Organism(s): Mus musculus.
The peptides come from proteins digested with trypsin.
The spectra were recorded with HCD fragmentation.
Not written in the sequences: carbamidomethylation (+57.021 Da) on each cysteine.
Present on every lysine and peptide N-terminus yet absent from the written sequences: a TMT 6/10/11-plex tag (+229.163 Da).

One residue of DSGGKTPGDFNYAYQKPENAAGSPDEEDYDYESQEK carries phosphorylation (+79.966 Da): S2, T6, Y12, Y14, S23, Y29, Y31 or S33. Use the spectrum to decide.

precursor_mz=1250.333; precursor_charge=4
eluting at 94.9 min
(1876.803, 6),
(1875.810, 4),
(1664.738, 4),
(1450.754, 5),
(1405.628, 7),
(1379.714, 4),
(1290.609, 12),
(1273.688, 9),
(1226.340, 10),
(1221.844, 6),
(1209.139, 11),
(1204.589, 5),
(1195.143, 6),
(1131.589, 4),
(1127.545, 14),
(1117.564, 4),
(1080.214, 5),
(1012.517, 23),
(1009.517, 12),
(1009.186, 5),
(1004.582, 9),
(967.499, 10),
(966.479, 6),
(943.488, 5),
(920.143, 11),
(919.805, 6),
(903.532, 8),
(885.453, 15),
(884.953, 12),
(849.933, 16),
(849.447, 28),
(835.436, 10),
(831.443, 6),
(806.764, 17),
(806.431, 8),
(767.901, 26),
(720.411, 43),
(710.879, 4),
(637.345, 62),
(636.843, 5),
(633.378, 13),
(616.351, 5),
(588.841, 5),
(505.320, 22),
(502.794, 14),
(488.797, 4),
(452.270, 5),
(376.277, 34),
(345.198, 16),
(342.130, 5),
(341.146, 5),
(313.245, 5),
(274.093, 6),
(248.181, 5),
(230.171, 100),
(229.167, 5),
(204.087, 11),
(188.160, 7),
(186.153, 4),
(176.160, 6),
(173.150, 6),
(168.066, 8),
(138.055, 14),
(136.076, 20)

Ion evidence (y8 at 1290.609, y9 at 1405.628 and y13 at 1875.810) fits S23, not Y29. The modification must be on S23, not on Y31, to fit y6 at 1012.517, y7 at 1127.545 and y8 at 1290.609. The site that agrees with b16^3 at 806.431, b19^3 at 919.805 and b16^2 at 1209.139 is S23 and not Y14. The modification is located at S23, i.e. DSGGKTPGDFNYAYQKPENAAGS[Phospho]PDEEDYDYESQEK.

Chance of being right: 0.98
Annotated peaks: 376.277 [y1]; 505.320 [y2]; 633.378 [y3]; 720.411 [y4]; 849.447 [y5]; 1012.517 [y6]; 1127.545 [y7]; 1290.609 [y8]; 1405.628 [y9]; 1875.810 [y13]; 345.198 [b1]; 903.532 [b5]; 452.270 [b5^2]; 1004.582 [b6]; 502.794 [b6^2]; 1273.688 [b9]; 637.345 [b9^2]; 710.879 [b10^2]; 767.901 [b11^2]; 884.953 [b13^2]; 966.479 [b14^2]; 1209.139 [b16^2]; 806.431 [b16^3]; 919.805 [b19^3]; 943.488 [b20^3]; 616.351 [y3-NH3]; 831.443 [y5-H2O]; 341.146 [int PEN]; 342.130 [int PDE]; 136.076 [imm Y]; 230.171 [whole tag]; 806.764 [b16^3+i]; 885.453 [b13^2+i]; 920.143 [b19^3+i]; 1876.803 [y13+i]